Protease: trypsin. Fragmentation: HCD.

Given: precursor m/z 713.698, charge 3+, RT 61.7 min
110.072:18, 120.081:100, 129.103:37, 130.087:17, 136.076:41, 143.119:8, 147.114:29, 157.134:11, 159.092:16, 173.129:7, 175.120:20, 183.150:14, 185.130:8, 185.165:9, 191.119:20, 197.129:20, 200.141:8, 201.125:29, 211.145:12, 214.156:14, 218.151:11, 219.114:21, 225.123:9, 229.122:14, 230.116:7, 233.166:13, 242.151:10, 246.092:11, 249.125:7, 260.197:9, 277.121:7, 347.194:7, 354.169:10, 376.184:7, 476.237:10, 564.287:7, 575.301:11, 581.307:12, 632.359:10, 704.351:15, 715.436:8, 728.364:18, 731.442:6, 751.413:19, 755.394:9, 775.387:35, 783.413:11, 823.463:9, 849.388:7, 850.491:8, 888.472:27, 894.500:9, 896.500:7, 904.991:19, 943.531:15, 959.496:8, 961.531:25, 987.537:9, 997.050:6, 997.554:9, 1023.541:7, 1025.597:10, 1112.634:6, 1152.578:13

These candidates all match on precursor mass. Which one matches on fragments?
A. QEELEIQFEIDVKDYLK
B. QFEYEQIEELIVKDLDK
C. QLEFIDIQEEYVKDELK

Candidate C: QLEFIDIQEEYVKDELK. Count of matched b and y ions: 2 for A, 1 for B and 8 for C.

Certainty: 99%
Fragment ions: 147.114 [y1+ +K]; 260.197 [y2+ +L]; 632.359 [y5+ +KDE]; 731.442 [y6+ +V]; 894.500 [y7+ +Y]; 1023.541 [y8+ +E]; 1152.578 [y9+ +E]; 242.151 [b2+ +QL]; 987.537 [b8+]; 129.103 [y1-H2O+]; 130.087 [y1-NH3+]; 225.123 [b2-NH3+]; 354.169 [b3-NH3+]; 728.364 [b6-H2O+]; 214.156 [a2+]; 120.081 [imm. F]; 136.076 [imm. Y]